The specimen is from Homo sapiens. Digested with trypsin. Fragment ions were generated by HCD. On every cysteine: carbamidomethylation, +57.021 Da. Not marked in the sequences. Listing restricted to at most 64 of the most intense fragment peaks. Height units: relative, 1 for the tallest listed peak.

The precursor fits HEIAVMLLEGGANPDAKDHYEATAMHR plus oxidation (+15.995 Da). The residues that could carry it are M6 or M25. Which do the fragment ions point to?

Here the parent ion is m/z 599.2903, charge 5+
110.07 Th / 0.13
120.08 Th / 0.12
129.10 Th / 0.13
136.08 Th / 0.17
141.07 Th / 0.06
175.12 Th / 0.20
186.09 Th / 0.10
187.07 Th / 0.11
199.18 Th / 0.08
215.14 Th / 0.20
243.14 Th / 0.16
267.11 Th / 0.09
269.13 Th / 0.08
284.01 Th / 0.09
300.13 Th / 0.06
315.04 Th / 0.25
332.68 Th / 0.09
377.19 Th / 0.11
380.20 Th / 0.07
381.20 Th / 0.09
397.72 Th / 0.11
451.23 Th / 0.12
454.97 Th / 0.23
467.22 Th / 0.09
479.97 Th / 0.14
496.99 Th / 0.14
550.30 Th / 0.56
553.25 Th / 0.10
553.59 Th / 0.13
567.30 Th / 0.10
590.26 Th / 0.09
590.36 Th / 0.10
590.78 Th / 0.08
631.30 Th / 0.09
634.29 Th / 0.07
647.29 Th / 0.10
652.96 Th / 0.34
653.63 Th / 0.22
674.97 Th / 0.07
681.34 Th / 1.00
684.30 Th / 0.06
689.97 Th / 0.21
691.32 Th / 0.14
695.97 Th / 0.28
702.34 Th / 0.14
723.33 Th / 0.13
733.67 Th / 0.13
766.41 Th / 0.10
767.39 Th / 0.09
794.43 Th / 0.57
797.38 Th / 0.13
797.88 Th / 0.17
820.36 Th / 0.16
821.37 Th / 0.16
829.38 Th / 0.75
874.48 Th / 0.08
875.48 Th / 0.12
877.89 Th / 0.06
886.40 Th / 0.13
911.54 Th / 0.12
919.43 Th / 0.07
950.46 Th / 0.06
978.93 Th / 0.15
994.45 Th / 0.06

Localization to M25 is in line with b6 at 681.34, b7 at 794.43 and y14++ at 829.38; localization to M6 is not. The peptide is HEIAVMLLEGGANPDAKDHYEATAM(+15.99)HR; the site is M25.

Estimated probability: 99%
Peak assignments:
110.07,H immonium
136.08,Y immonium
175.12,y1
186.09,AN internal
187.07,EG internal
215.14,EI-CO internal
243.14,EI internal
267.11,b2
300.13,GGAN internal
380.20,b3
397.72,b7++
451.23,b4
550.30,b5
553.25,y14+++
553.59,y14+++ 13C
567.30,y5-CH4SO
631.30,y5
652.96,y18+++
681.34,b6
695.97,y19+++
702.34,y6
723.33,y12++
733.67,y20+++
794.43,b7
797.38,y14-CH4SO++
797.88,y14-CH4SO++ 13C
829.38,y14++
877.89,y15-NH3++
886.40,y15++
978.93,y18++
994.45,y8